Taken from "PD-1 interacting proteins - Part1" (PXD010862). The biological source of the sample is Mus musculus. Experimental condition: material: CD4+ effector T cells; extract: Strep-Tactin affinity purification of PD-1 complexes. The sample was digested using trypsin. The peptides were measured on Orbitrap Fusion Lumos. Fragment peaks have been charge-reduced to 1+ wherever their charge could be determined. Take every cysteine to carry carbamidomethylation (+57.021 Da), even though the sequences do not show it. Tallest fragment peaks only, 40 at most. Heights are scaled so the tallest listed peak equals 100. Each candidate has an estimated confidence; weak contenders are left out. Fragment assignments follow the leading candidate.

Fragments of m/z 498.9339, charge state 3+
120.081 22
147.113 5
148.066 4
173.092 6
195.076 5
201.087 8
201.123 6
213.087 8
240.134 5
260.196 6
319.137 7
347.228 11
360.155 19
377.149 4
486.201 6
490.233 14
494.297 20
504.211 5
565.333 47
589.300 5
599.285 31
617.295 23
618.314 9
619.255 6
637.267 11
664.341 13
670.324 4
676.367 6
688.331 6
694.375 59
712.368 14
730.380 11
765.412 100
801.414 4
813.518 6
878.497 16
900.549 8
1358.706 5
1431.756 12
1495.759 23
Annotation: y(1) +K 147.11; y(2) +L 260.20; y(3) +S 347.23; y(4) +F 494.30; y(5) +A 565.33; y(6) +E 694.38; y(7) +A 765.41; y(8) +L 878.50; b(4) 504.21; b(5) +L 617.30; b(6) +L 730.38; b(7) +A 801.41; y(6)-H2O 676.37; b(2)-H2O 240.13; b(4)-H2O 486.20; b(5)-H2O 599.29; b(6)-H2O 712.37; a(5) 589.30; internal-AE-CO 173.09; internal-AE 201.09; internal-SL 201.12; internal-DML 360.16; imm F 120.08
Best match: EKDMLLAEAFSLK
Probability correct: 99%
Formula: C67H111N15O21S | Calculated monoisotopic mass: 1493.7800 Da | Cleavages seen: 9 of 12 | From protein: Unconventional myosin-XVIIIa (Myo18a, Q9JMH9) | Location: 1483-1495 | Species: Mus musculus | Measured neutral mass: 1493.780 Da | Stretches of unproven order: E1-M4